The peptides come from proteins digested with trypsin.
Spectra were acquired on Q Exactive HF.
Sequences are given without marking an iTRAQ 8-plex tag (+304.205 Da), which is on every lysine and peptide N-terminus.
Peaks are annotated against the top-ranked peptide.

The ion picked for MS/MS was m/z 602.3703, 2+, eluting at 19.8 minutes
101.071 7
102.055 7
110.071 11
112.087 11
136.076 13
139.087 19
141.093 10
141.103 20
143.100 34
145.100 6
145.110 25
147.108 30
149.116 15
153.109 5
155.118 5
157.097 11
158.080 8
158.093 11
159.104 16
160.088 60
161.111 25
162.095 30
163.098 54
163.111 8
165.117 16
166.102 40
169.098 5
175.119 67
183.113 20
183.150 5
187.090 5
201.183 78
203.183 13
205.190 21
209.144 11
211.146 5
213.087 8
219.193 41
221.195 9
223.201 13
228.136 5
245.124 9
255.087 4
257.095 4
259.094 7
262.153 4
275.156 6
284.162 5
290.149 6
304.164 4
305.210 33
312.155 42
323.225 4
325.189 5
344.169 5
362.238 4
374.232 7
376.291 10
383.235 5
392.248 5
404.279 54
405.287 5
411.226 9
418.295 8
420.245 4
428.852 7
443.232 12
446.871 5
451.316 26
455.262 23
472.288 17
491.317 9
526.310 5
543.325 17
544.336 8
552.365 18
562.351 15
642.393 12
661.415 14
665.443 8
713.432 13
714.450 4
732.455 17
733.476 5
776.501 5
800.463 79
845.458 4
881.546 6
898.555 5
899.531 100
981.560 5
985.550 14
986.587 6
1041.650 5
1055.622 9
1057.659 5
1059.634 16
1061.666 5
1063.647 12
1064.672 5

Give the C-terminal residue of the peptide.
Arginine, i.e. R.

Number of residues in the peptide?
Number of residues: 9.

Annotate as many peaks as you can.
- y1, 175.12
- y2, 262.15
- y4, 472.29
- y5, 543.33
- y6, 642.39
- y7, 713.43
- y8, 800.46
- b1, 404.28
- b2, 491.32
- b3, 562.35
- b4, 661.42
- b5, 732.46
- y1-NH3, 158.09
- y2-NH3, 245.12
- y4-NH3, 455.26
- y4-NH3 2+, 228.14
- b3-H2O, 544.34
- b5-H2O, 714.45
- immonium R-NH3, 112.09

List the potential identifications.
VSAVAPLSR
P(correct): 99%

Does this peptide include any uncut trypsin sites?
Missed sites: 0.

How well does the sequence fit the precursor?
Theory gives m/z 602.3718; the error is then -2.4 ppm.

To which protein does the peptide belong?
Band 4.1-like protein 1 (A0A3Q1F1N1), residues 1085 to 1093 (not unique: other genes encoding it, 5).